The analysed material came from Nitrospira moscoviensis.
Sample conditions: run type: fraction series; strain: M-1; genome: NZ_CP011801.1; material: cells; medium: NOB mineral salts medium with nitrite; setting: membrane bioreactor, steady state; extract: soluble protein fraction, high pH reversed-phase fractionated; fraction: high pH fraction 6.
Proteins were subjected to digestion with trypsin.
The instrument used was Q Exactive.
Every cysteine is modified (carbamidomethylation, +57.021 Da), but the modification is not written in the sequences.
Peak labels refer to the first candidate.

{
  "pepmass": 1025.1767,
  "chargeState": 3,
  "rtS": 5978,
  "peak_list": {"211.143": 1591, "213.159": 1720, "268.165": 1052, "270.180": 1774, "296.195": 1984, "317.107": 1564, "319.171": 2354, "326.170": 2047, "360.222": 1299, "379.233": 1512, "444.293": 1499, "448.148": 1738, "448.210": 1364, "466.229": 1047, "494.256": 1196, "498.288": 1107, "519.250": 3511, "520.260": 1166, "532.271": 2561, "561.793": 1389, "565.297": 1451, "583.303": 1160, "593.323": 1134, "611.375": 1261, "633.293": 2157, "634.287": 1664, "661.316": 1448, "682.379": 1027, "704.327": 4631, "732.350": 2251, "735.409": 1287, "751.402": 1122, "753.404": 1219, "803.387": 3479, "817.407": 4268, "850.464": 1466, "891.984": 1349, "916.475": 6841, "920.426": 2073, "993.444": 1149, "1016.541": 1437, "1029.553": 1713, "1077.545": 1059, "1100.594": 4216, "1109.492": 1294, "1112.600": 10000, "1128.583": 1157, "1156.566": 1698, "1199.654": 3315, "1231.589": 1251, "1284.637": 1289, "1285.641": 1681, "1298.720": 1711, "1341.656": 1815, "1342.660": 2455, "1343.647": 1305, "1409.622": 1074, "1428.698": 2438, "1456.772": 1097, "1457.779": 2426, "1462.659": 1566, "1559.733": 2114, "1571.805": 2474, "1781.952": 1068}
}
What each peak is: 319.17 [y3]; 448.21 [y4]; 519.25 [y5]; 633.29 [y6]; 704.33 [y7]; 817.41 [y8]; 916.48 [y9]; 1112.60 [y11]; 1284.64 [y13]; 1341.66 [y14]; 1428.70 [y15]; 1559.73 [y16]; 213.16 [b2]; 270.18 [b3]; 498.29 [b5]; 611.38 [b6]; 1231.59 [b12]; 296.20 [int(PVV)]; 317.11 [int(SGGD)]; 1285.64 [y13 iso1]; 1342.66 [y14 iso1]
Rank 1: VIGIDLGTTNSCVAIMSGGDPVVIANAEGSR - 99%
Modified residues: only the fixed ones
Theoretical neutral mass: 3072.5220 Da
Share of listed intensity explained: 45%
Observed mass: 3072.508 Da
Residues whose order the peaks leave open: V1-I2, I4-D5, G7-C12, V13-I15, G19-D20, P21-V22, G29-R31